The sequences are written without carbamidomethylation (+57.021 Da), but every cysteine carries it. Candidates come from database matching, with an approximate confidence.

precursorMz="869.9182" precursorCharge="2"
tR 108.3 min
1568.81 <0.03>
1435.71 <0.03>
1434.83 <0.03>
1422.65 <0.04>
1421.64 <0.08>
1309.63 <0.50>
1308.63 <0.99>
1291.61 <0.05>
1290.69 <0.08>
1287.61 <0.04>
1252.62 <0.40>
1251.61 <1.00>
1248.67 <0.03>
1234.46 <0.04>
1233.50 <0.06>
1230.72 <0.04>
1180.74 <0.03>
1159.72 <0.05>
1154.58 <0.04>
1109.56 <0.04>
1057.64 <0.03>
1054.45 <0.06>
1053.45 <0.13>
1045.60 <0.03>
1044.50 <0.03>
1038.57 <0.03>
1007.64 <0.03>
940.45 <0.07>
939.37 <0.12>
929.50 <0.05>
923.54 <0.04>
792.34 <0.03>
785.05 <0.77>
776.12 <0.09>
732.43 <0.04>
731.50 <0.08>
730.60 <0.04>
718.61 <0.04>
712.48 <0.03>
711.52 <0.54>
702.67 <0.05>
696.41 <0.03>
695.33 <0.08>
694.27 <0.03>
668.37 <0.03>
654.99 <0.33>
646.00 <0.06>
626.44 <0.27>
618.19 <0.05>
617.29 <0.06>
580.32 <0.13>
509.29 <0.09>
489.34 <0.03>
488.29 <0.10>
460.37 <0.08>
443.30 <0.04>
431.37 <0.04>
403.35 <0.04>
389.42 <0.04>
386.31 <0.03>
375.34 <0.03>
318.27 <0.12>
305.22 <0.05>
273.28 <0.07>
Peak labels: 305.22 is y3 | 318.27 is b3 | 403.35 is a4 | 431.37 is b4 | 460.37 is a5 | 488.29 is b5 | 489.34 is b5 isotope | 509.29 is y5 | 580.32 is y6 | 626.44 is y12^2 | 654.99 is y13^2 | 668.37 is b7-H2O | 695.33 is y7 | 696.41 is y7 isotope | 711.52 is y14^2 | 776.12 is y15-H2O^2 | 785.05 is y15^2 | 792.34 is y8-H2O | 929.50 is b9 | 939.37 is y9 | 940.45 is y9 isotope | 1044.50 is b10 | 1053.45 is y10 | 1054.45 is y10 isotope | 1154.58 is y11 | 1230.72 is b12 | 1233.50 is y12-H2O | 1251.61 is y12 | 1252.62 is y12 isotope | 1287.61 is b13 | 1290.69 is y13-H2O | 1308.63 is y13 | 1309.63 is y13 isotope | 1421.64 is y14 | 1422.65 is y14 isotope | 1568.81 is y15
Best candidate: VAFLGPTNEDDAGFSAK
How sure: almost certain
Modifications: none
Theoretical neutral mass: 1737.8210 Da
Mass error: +0.5 ppm
Share of listed intensity explained: 85%
Bonds covered: 13 of 16
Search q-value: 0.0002

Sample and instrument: Sample conditions: organism: Bdellovibrio bacteriovorus; material: cells; extract: sucrose gradient top fraction (soluble cytosolic proteins); method: LTQ Orbitrap Velos, CID, 120 min stepped gradient. Peptides were generated by digestion with trypsin. Fragmentation type: CID. Fragment tolerance: 0.5 m/z.